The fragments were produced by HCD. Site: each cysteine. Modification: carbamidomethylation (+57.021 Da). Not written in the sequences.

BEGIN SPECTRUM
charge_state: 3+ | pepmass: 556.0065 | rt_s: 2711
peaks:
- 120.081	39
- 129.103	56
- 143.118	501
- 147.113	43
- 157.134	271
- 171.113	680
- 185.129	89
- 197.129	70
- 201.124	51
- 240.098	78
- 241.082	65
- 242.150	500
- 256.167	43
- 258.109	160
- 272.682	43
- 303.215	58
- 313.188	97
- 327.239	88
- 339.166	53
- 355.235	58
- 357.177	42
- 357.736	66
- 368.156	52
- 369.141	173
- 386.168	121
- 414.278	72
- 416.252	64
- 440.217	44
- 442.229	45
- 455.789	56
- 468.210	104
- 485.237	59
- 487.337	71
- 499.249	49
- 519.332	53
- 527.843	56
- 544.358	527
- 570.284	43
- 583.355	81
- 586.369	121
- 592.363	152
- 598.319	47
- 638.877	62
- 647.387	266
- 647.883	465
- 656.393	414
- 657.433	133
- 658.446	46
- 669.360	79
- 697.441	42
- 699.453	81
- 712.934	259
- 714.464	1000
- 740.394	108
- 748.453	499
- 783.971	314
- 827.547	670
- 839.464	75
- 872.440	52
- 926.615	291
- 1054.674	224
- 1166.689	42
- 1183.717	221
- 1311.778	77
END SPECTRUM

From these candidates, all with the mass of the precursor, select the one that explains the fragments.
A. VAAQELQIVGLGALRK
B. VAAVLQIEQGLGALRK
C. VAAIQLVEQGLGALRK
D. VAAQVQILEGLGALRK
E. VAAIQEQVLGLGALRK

Which one? E, VAAIQEQVLGLGALRK. Ion matches (b and y): 18 for A, 13 for B, 18 for C, 13 for D and 24 for E.

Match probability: 99%
Identified fragments: 129.103 is y1-18 | 143.118 is a2 | 147.113 is y1 | 157.134 is AI-28 internal | 171.113 is b2 | 185.129 is AI internal | 240.098 is QE-18 internal | 242.150 is b3 | 256.167 is AAI internal | 258.109 is QE internal | 272.682 is y5^2 | 303.215 is y2 | 313.188 is AIQ internal | 327.239 is a4 | 339.166 is EQV-18 internal | 355.235 is b4 | 357.177 is EQV internal | 357.736 is y7^2 | 368.156 is QEQ-18 internal | 386.168 is QEQ internal | 414.278 is y8^2 | 442.229 is AIQE internal | 485.237 is QEQV internal | 487.337 is y4 | 499.249 is IQEQ internal | 519.332 is y10-17^2 | 527.843 is y10^2 | 544.358 is y5 | 583.355 is y11-18^2 | 592.363 is y11^2 | 647.387 is y12-18^2 | 647.883 is y12-17^2 | 656.393 is y12^2 | 697.441 is y7-17 | 712.934 is y13^2 | 714.464 is y7 | 740.394 is b7 | 748.453 is y14^2 | 783.971 is y15^2 | 827.547 is y8 | 839.464 is b8 | 926.615 is y9 | 1054.674 is y10 | 1166.689 is y11-17 | 1183.717 is y11 | 1311.778 is y12